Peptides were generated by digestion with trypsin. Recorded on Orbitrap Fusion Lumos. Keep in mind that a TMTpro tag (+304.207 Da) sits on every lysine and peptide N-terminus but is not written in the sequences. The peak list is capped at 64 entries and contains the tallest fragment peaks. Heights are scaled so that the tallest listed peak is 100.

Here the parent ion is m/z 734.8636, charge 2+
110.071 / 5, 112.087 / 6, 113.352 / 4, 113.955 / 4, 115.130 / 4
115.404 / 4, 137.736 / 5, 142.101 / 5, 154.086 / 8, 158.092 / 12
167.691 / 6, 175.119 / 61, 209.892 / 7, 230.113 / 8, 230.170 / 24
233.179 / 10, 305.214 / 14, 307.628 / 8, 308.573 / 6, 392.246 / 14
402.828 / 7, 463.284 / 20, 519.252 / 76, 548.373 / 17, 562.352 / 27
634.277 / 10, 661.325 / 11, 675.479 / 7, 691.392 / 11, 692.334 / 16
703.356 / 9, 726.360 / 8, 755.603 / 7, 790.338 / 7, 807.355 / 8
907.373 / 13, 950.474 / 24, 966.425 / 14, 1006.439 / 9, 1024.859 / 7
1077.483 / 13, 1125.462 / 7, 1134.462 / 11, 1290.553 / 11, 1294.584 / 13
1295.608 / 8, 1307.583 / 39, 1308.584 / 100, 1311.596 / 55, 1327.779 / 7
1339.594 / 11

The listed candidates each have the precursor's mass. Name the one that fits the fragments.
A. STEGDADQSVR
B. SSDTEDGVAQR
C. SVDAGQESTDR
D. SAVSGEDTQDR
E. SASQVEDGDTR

SAVSGEDTQDR, candidate D. b and y ion matches: 4 for A, 4 for B, 4 for C, 10 for D and 6 for E.

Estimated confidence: 99%
Peak assignments: 519.252 [y4] | 175.119 [y1] | 562.352 [b3] | 950.474 [b7] | 463.284 [b2] | 392.246 [b1] | 305.214 [whole tag] | 1077.483 [y10] | 907.373 [y8] | 158.092 [y1-NH3] | 634.277 [y5] | 1006.439 [y9] | 112.087 [immonium R-NH3]